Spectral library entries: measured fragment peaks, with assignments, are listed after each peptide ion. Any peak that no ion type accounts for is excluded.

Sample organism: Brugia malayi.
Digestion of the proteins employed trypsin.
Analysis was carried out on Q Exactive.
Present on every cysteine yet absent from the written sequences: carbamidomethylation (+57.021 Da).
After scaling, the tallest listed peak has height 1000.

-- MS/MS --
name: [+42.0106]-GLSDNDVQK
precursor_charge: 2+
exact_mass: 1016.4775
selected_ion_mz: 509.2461
805.3700 = 1000 [y7], 213.1237 = 501 [b2], 258.1452 = 399 [y2-NH3],
718.3368 = 356 [y6], 230.0774 = 350 [int. DN], 129.1026 = 272 [y1-H2O],
275.1715 = 256 [y2], 147.1133 = 256 [y1], 603.3107 = 255 [y5],
257.1613 = 254 [y2-H2O], 432.1381 = 243 [int. SDND], 130.0866 = 217 [y1-NH3],
203.0665 = 141 [int. SD], 345.1049 = 137 [int. DND], 500.2413 = 114 [p-H2O 2+],
175.0717 = 109 [int. SD-CO], 300.1555 = 105 [b3], 374.2404 = 80 [y3],
403.1878 = 76 [y7 2+], 329.1456 = 70 [int. NDV], 459.7284 = 65 [y8 2+],
228.1354 = 64 [int. VQ], 185.1287 = 63 [a2], 489.2672 = 57 [y4],
787.3585 = 54 [y7-H2O], 788.3437 = 53 [y7-NH3], 626.2451 = 52 [b6-H2O],
100.0398 = 38 [b1]
Estimated confidence: firm

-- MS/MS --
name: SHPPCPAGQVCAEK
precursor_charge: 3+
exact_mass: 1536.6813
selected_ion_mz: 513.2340
355.1428 = 1000 [int. PPC], 791.3718 = 967 [y7], 129.1023 = 901 [y1-H2O],
579.2339 = 866 [b5], 133.0431 = 773 [immonium C(cam)], 225.0981 = 580 [b2],
507.2237 = 530 [y4], 147.1128 = 508 [y1], 480.2331 = 358 [y9 2+],
374.1649 = 322 [b7 2+], 110.0715 = 320 [immonium H], 101.0712 = 299 [immonium Q],
606.2895 = 293 [y5], 338.6464 = 292 [b6 2+], 322.1503 = 289 [b3],
290.1206 = 280 [b5 2+], 347.1916 = 255 [y3], 361.1163 = 237 [int. CAE],
959.4595 = 228 [y9], 197.1031 = 207 [a2], 862.4072 = 202 [y8],
102.0553 = 180 [immonium E], 276.1551 = 178 [y2], 130.0864 = 175 [y1-NH3],
258.1445 = 173 [y2-H2O], 551.2380 = 167 [y10-H2O 2+], 304.1403 = 155 [b3-H2O],
419.2024 = 152 [b4]
Estimated confidence: firm

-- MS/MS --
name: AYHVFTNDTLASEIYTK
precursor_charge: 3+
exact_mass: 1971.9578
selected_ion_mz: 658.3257
110.0710 = 1000 [immonium H], 811.4142 = 557 [y7], 102.0548 = 478 [immonium E],
740.3774 = 418 [y6], 120.0803 = 417 [immonium F], 129.1016 = 390 [y1-H2O],
372.1647 = 318 [b3], 136.0749 = 271 [immonium Y], 147.1118 = 243 [y1],
471.2314 = 216 [b4], 215.1375 = 185 [int. TL], 248.1590 = 178 [y2],
1049.4590 = 177 [b9], 411.2202 = 174 [y3], 217.0803 = 173 [int. DT],
130.0857 = 161 [y1-NH3], 216.0966 = 154 [int. TN], 187.1427 = 154 [int. TL-CO],
516.2293 = 153 [b9-H2O 2+], 199.0700 = 142 [int. DT-H2O], 525.2357 = 142 [b9 2+],
141.0651 = 123 [int. AS-H2O], 217.0961 = 119 [b2-H2O], 1032.4510 = 116 [b9-H2O isotope],
207.1111 = 115 [a2], 401.1999 = 114 [int. DTLA], 235.1059 = 112 [b2],
948.4121 = 100 [b8], 1031.4530 = 100 [b9-H2O], 189.0859 = 99 [int. DT-CO],
159.0754 = 92 [int. AS], 924.4936 = 91 [y8], 524.3041 = 88 [y4],
619.3017 = 87 [y11-NH3 2+], 354.1536 = 83 [b3-H2O]
Estimated confidence: firm

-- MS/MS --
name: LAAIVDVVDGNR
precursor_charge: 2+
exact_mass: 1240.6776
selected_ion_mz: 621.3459
185.1279 = 1000 [b2], 157.1331 = 675 [a2], 256.1646 = 649 [b3],
873.4394 = 641 [y8], 346.1820 = 544 [y3], 774.3722 = 456 [y7],
175.1184 = 270 [y1], 659.3444 = 268 [y6], 560.2761 = 199 [y5],
341.2537 = 183 [a4], 1057.5590 = 166 [y10], 986.5258 = 161 [y9],
369.2484 = 156 [b4], 461.2078 = 129 [y4], 215.1015 = 117 [int. VD],
158.0920 = 99 [y1-NH3], 115.0865 = 73 [int. AA-CO], 328.1858 = 71 [int. IVD],
185.1642 = 70 [int. IV-CO], 213.1587 = 66 [int. IV], 355.2335 = 63 [int. AAIV],
187.1072 = 63 [int. VD-CO], 444.1808 = 59 [y4-NH3], 1128.5990 = 54 [y11],
314.1703 = 51 [int. VDV], 284.1951 = 49 [int. AIV], 468.3173 = 40 [b5],
399.2225 = 40 [int. AIVD], 143.0808 = 37 [int. AA], 856.4155 = 36 [y8-NH3],
172.0711 = 31 [int. GN], 112.0868 = 30 [immonium R-NH3]
Estimated confidence: firm